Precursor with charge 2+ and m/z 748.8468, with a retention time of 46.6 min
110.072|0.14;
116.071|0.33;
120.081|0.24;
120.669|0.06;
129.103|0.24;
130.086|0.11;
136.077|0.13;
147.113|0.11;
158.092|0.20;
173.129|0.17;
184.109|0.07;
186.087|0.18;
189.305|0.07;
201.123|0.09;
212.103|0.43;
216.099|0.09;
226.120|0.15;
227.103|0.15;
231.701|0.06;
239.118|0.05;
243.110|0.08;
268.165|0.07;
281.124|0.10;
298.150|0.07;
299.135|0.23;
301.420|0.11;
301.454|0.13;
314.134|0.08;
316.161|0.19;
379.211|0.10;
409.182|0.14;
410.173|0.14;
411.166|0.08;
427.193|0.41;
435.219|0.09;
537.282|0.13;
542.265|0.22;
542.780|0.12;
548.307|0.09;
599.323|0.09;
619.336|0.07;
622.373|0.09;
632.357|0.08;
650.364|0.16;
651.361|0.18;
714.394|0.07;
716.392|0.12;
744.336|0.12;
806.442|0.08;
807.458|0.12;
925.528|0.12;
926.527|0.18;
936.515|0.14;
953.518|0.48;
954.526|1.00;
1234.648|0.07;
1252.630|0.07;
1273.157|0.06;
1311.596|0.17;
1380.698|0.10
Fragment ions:
| m/z | ion |
|---|---|
| 120.081 | Imm-F |
| 129.103 | y1-H2O |
| 130.086 | y1-NH3 |
| 147.113 | y1 |
| 158.092 | a2 |
| 186.087 | b2 |
| 243.110 | b3 |
| 435.219 | y4 |
| 548.307 | y5 |
| 1311.596 | y12 |
Ranking:
- NAGEDFDTVLSSNK, probability 0.85
- none of these, probability 0.15
Modified residues: none | Theoretical neutral mass: 1495.6791 Da | Mass error: -0.0 ppm | Backbone bonds with an ion: 5 of 13 | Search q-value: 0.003 | Organism: Danio rerio | Measured neutral mass: 1495.679 Da | Order not shown by the fragments: N1-A2, E4-V9, S11-N13

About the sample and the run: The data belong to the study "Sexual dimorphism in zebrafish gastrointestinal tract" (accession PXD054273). Species sampled: Danio rerio. The sample: material: gastrointestinal tract. Digestion protease: trypsin. The spectra come from Q Exactive HF, and fragmentation was by HCD.